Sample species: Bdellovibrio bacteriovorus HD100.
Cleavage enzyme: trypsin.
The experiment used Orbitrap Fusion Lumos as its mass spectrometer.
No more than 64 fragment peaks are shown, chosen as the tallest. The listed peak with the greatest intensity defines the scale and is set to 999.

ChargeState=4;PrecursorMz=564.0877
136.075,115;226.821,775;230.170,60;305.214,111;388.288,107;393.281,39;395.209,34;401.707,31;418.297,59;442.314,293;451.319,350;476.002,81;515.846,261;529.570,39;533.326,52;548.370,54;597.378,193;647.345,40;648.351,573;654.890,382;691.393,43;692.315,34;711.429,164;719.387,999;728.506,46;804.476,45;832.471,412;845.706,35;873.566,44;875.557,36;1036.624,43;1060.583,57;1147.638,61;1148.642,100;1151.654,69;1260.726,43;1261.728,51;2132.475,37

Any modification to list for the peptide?
Yes, record a TMTpro tag on the N-terminus, a TMTpro tag on K10 and a TMTpro tag on K11.

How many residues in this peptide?
Peptide length = 11 residues.

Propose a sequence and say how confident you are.
[+304.2071]-LDDAIIDYFK[+304.2071]K[+304.2071] (confidence 0.99)

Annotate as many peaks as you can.
451.32 y1, 442.31 y2++, 515.85 y3++, 597.38 y4++, 654.89 y5++, 711.43 y6++, 418.30 b1, 533.33 b2, 648.35 b3, 719.39 b4, 832.47 b5, 1060.58 b7, 691.39 a4, 804.48 a5, 136.08 imm Y, 305.21 intact tag

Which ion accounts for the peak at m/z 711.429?
It is y6++ at m/z 711.429: the last 6 residues (IDYFKK), charge 2+.

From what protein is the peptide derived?
Cell shape-determining protein MreB (mreB, Q6MMA0), residues 195 to 205.